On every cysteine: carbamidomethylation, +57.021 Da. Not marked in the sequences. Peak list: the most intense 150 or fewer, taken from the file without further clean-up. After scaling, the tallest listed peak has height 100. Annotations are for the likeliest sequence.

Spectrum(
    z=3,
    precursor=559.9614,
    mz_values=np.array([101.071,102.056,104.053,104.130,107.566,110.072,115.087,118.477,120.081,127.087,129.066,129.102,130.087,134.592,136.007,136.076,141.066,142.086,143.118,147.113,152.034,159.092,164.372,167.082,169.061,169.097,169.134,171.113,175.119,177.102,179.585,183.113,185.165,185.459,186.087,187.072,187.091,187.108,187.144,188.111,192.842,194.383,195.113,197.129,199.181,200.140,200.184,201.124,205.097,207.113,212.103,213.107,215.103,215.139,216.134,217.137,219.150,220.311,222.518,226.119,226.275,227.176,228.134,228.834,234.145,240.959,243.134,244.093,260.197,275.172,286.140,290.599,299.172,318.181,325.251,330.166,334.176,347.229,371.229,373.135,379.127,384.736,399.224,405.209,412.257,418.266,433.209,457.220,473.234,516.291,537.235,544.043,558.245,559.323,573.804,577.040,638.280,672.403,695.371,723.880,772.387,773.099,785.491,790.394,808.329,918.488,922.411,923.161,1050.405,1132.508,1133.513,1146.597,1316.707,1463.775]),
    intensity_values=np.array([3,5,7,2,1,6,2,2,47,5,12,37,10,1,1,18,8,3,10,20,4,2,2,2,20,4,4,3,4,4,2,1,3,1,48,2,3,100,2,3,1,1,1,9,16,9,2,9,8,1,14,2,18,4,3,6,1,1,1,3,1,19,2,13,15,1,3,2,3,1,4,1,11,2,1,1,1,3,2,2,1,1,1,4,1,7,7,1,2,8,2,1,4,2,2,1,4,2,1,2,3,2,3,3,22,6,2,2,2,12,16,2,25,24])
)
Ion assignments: y1+ +K 147.113; y2+ +S 234.145; y3+ +L 347.229; y4+ +A 418.266; y7+ +ENE 790.394; y8+ +K 918.488; y9++ +L 516.291; y10+ +D 1146.597; y10++ 573.804; y12+ +GL 1316.707; y13+ +F 1463.775; b2+ +DV 215.103; y1-H2O+ 129.102; y1-NH3+ 130.087; y2-H2O+ 216.134; y4-NH3++ 201.124; y7-H2O+ 772.387; y13-NH3++ 723.880; a2+ 187.108; a3+ 334.176; int(GLD) 286.140; int(FGL) 318.181; int(LKE) 371.229; int(ENE) 373.135; int(GLDL) 399.224; int(FGLD) 433.209; imm(E) 102.056; imm(F) 120.081; a2+ isotope 188.111
Top candidate: DVFGLDLKENEALSK - 0.99
Modified residues: none; Calculated monoisotopic mass: 1676.8621 Da; Explained intensity: 47%; Cleavages seen: 10 of 14; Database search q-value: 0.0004; Protein: Probable ATP-dependent RNA helicase DDX10 (Ddx10, Q80Y44); Position in protein: 645-659; Species: Mus musculus; Precursor neutral mass: 1676.862 Da

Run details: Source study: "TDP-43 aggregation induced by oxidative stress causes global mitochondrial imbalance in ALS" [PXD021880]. Material from Mus musculus was analysed. Digestion enzyme: trypsin. Data acquired on Q Exactive HF. Where isotope peaks gave a fragment's charge, it was converted to its singly charged m/z.